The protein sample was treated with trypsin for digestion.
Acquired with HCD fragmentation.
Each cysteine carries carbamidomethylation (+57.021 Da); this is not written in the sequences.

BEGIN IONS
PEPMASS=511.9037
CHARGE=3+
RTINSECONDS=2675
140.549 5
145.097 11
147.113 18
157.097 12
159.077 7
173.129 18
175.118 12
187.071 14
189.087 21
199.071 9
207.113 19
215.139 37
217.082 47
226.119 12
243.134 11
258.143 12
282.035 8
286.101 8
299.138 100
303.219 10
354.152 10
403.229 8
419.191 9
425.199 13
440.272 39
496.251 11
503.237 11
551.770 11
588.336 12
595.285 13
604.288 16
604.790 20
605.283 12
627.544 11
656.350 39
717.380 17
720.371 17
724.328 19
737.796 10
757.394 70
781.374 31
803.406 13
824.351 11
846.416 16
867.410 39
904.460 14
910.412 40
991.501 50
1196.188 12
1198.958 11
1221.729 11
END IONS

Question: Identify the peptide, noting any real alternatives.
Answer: YYSESFTTDHKR
Est. probability: 99%
Next best: none

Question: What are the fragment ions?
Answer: y1 = 175.12, a2 = 299.14, y3 = 440.27, y8 2+ = 496.25, y9-H2O 2+ = 551.77, y10-H2O 2+ = 595.29, y10 2+ = 604.29, y10 2+ isotope = 604.79, y5 = 656.35, y6 = 757.39, y7 = 904.46, y8 = 991.50